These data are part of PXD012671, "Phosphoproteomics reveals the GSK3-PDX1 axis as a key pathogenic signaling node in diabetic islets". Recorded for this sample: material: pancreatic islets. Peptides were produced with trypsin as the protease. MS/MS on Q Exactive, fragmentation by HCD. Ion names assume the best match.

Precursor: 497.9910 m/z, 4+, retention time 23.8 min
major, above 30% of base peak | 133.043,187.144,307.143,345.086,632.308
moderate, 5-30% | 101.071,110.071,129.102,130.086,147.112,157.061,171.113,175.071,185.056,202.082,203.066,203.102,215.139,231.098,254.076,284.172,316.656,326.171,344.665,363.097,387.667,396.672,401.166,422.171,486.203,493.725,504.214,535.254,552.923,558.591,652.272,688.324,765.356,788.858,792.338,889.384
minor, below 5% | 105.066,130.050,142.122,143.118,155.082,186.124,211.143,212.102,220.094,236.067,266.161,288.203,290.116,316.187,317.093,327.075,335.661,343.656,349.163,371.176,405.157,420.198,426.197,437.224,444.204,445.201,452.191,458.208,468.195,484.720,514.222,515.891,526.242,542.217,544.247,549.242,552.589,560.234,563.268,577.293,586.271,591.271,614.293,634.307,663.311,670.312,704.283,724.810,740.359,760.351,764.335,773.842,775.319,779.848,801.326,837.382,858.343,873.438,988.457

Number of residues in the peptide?
The peptide has 18 residues.

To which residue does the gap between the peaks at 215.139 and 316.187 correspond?
The peaks are 101.048 apart, matching threonine (T) with residue mass 101.048.

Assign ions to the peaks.
a2: 187.144
C(cam) immonium: 133.043
b2: 215.139
y5: 688.324
y1-H2O: 129.102
y15+++: 558.591
y14++: 788.858
y1: 147.112
y5++: 344.665
H immonium: 110.071
y2: 284.172
y1-NH3: 130.086
y4: 591.271
y3: 444.204
int. PGGHA: 420.198
int. PFC[Carbamidomethyl]: 405.157
y7: 873.438
int. PGGH: 349.163
y2-H2O: 266.161
b3: 316.187
y14+++: 526.242
int. PGGHAE: 549.242
int. PFC[Carbamidomethyl]H: 542.217
y11++: 663.311
y14-H2O++: 779.848
y13++: 760.351
y15++: 837.382
y9++: 563.268
y7++: 437.224
int. PGG: 212.102

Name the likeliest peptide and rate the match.
TLTPGGHAEHDGKPFC[Carbamidomethyl]HK
Estimated confidence: 99%

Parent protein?
Cysteine-rich protein 2 (CRIP2, P52943, Homo sapiens), residues 38 to 55 (not unique: other genes encoding it, 1).

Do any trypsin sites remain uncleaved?
There are none.

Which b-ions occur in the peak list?
b2 and b3.

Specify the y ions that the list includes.
y1, y2, y3, y4, y5, y7, y9, y11, y13, y14 and y15.